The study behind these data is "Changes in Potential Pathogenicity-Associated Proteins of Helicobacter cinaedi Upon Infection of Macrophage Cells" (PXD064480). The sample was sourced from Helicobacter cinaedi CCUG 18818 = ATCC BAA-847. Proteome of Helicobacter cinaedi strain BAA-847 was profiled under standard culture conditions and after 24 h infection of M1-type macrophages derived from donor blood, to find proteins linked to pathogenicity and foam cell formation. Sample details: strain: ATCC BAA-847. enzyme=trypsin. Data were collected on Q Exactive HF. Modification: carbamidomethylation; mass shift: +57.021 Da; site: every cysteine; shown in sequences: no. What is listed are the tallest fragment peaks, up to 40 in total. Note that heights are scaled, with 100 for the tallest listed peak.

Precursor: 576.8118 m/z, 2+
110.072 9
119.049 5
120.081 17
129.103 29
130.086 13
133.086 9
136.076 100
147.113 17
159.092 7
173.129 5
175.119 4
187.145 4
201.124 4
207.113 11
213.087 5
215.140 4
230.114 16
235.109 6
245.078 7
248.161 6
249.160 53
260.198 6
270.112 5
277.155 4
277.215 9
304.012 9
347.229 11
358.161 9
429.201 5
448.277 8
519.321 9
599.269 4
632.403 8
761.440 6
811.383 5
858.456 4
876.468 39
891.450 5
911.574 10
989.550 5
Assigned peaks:
- 129.103: y1-H2O
- 130.086: y1-NH3
- 136.076: Imm-Y
- 147.113: y1
- 173.129: int SL-CO
- 201.124: int SL
- 245.078: int DE
- 249.160: a2
- 260.198: y2
- 277.155: b2
- 347.229: y3
- 358.161: int IDE
- 429.201: int DELA
- 448.277: y4
- 632.403: y6
- 761.440: y7
- 858.456: y8-H2O
- 876.468: y8
- 989.550: y9
Plausible peptides:
#1 YIDELATSLK	99%
Mods: none; Elemental formula: C52H85N11O18; Mass error: +1.4 ppm; Cleavages seen: 8 of 9; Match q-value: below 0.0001; From protein: Chaperone protein ClpB (clpB, A0AAI8MQ63); Residues: 647-656; Organism: Helicobacter cinaedi; Measured neutral mass: 1151.609 Da